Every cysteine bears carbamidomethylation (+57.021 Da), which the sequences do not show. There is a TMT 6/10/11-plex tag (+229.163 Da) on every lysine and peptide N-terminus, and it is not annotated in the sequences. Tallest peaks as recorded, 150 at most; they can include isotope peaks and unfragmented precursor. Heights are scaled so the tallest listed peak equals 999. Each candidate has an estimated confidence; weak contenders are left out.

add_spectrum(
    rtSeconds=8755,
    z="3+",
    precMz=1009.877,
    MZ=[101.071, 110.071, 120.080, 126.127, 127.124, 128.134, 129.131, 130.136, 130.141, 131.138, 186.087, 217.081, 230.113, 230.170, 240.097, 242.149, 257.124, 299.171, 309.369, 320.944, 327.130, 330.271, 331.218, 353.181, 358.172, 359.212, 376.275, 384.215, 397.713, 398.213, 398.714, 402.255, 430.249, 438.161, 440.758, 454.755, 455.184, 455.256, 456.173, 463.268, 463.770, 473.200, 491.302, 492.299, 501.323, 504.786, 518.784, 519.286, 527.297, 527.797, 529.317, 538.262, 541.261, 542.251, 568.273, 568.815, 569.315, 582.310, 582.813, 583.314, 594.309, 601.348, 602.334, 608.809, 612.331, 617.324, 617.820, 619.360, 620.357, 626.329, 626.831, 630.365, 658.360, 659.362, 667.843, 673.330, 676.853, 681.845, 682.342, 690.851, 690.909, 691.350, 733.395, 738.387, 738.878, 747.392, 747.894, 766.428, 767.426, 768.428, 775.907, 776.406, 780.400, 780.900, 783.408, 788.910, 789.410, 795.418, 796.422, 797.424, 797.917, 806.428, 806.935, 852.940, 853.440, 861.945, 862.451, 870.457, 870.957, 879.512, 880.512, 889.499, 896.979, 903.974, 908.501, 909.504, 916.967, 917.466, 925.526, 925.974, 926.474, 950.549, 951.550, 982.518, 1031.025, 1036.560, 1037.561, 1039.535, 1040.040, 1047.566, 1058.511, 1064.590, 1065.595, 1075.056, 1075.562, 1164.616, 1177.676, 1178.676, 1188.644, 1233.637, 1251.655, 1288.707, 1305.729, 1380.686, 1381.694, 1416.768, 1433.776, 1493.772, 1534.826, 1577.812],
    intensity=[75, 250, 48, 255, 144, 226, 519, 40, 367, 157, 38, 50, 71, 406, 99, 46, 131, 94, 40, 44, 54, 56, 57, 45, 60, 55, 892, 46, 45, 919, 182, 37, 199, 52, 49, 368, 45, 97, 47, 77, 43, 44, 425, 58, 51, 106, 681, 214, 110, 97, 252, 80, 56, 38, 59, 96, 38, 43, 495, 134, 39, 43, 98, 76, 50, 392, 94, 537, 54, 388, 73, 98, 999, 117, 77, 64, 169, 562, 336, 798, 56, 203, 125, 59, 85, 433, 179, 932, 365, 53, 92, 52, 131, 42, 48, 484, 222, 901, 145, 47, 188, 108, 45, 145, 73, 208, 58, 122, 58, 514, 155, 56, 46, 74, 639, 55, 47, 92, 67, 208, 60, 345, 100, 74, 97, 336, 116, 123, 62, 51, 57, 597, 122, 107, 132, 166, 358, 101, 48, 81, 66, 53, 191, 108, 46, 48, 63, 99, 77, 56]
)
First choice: EAVEHLQQSELTQQLNALFQDK 99%
Calculated mass: 3026.6079 Da
Matched intensity: 86%
Cleavages seen: 21 of 21
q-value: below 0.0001
Protein: Apolipoprotein A-IV (APOA4, M3W955)
Location: 44-65
Protein's organism: Felis catus
Neutral mass: 3026.609 Da
Order taken from the database: none
What each peak is: y1 376.275; y2 491.302; y3 619.360; y4 766.428; y5 879.512; y6 950.549; y7 1064.590; y8 1177.676; y9 1305.729; b1 359.212; b2 430.249; b3 529.317; b4 658.360; b5 795.418; b5++ 398.213; b6 908.501; b6++ 454.755; b7 1036.560; b7++ 518.784; b8 1164.616; b8++ 582.813; b9 1251.655; b9++ 626.329; b10 1380.686; b10++ 690.851; b11 1493.772; b11++ 747.392; b12++ 797.917; b13++ 861.945; b14++ 925.974; b15++ 982.518; b16++ 1039.535; b17++ 1075.056; y3-H2O 601.348; y3-NH3 602.334; y7-NH3 1047.566; y9-NH3 1288.707; y10-NH3 1416.768; b9-H2O 1233.637; b9-H2O++ 617.324; b10-H2O++ 681.845; b11-H2O++ 738.387; b11-NH3++ 738.878; b12-H2O++ 788.910; b13-H2O++ 852.940; b14-H2O++ 916.967; b14-NH3++ 917.466; b16-NH3++ 1031.025; a1 331.218; a2 402.255; a3 501.323; a4 630.365; a5 767.426; a6 880.512; internal-NA 186.087; internal-SE 217.081; internal-TQ 230.113; internal-LQ 242.149; internal-QQ 257.124; internal-LNA 299.171; internal-TQQ 358.172; internal-QQSE 473.200; imm. Q 101.071; imm. H 110.071; imm. F 120.080; tag ion 230.170; tag reporter 126.127; tag reporter 127.124; tag reporter 128.134; tag reporter 129.131; tag reporter 130.136; tag reporter 130.141; tag reporter 131.138; b5++ iso1 398.714; b6++ iso1 455.256; b7++ iso1 519.286; b8++ iso1 583.314; b9++ iso1 626.831; b4 iso1 659.362; b10-H2O++ iso1 682.342; b10++ iso1 691.350; b11++ iso1 747.894; a5 iso1 768.428; b12-H2O++ iso1 789.410; b5 iso1 796.422; b5 iso2 797.424; b13-H2O++ iso1 853.440; b13++ iso1 862.451; b6 iso1 909.504; b14++ iso1 926.474; y6 iso1 951.550; b7 iso1 1037.561; b16++ iso1 1040.040; y7 iso1 1065.595; b17++ iso1 1075.562; y8 iso1 1178.676; b10 iso1 1381.694

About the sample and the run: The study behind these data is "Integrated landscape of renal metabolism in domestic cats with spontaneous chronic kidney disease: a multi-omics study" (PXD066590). The sample under study is from Felis catus. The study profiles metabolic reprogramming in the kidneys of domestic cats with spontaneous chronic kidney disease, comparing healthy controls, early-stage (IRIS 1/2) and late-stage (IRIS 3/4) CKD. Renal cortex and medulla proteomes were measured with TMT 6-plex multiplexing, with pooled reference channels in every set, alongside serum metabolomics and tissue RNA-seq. Conditions of this sample: material: kidney cortex. Enzyme used for proteolysis: trypsin. Source instrument: Orbitrap Fusion Lumos.